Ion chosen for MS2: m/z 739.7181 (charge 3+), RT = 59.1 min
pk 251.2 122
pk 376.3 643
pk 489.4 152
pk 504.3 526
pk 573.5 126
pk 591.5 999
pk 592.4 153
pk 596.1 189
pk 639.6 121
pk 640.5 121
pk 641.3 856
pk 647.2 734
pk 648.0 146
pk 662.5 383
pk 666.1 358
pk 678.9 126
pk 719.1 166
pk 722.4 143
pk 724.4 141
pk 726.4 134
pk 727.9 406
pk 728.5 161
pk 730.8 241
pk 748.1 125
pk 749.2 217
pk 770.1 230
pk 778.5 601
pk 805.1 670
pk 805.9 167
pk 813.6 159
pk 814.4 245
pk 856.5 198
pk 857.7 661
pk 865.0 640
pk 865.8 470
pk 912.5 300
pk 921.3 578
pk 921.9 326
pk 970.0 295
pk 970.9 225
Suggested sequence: DYPLPDVAHVTM(ox)LSASQK(tmt) (90%)
Mods: oxidation on M12 and a TMT 6/10/11-plex tag on K18; Calculated mass: 2216.1350 Da; Precursor mass error: -1.1 ppm; Share of listed intensity explained: 60%; Bond coverage: 6 of 17; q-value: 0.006; Protein: Cytochrome c oxidase subunit 4 isoform 1, mitochondrial (Cox4i1, P19783); Taxon: Mus musculus; Measured neutral mass: 2216.132 Da
Labelled peaks:
pk 251.2 122 (a2)
pk 376.3 643 (y1 or b3)
pk 489.4 152 (b4)
pk 504.3 526 (y2)
pk 573.5 126 (?)
pk 591.5 999 (y3)
pk 592.4 153 (y3 M+1)
pk 596.1 189 (?)
pk 639.6 121 (?)
pk 640.5 121 (?)
pk 641.3 856 (?)
pk 647.2 734 (y16+++)
pk 648.0 146 (?)
pk 662.5 383 (y4)
pk 666.1 358 (?)
pk 678.9 126 (?)
pk 719.1 166 (?)
pk 722.4 143 (?)
pk 724.4 141 (?)
pk 726.4 134 (?)
pk 727.9 406 (?)
pk 728.5 161 (?)
pk 730.8 241 (?)
pk 748.1 125 (?)
pk 749.2 217 (y5)
pk 770.1 230 (?)
pk 778.5 601 (b14++)
pk 805.1 670 (b15-H2O++)
pk 805.9 167 (?)
pk 813.6 159 (?)
pk 814.4 245 (b15++)
pk 856.5 198 (?)
pk 857.7 661 (b16++)
pk 865.0 640 (y14++)
pk 865.8 470 (?)
pk 912.5 300 (b17-H2O++ or y15-H2O++)
pk 921.3 578 (b17++ or y15++)
pk 921.9 326 (?)
pk 970.0 295 (y16++)
pk 970.9 225 (?)

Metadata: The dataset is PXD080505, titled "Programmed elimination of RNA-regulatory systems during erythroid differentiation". The study's record names Homo sapiens and Mus musculus. Sample conditions: material: sorted blood reticulocytes; method: TMT multiplexed, SPS-MS3 with FAIMS; fraction: BPRP fraction 02. The protease here was trypsin. The peptide ions were fragmented by CID. Fragment m/z values are accurate only to about 0.5.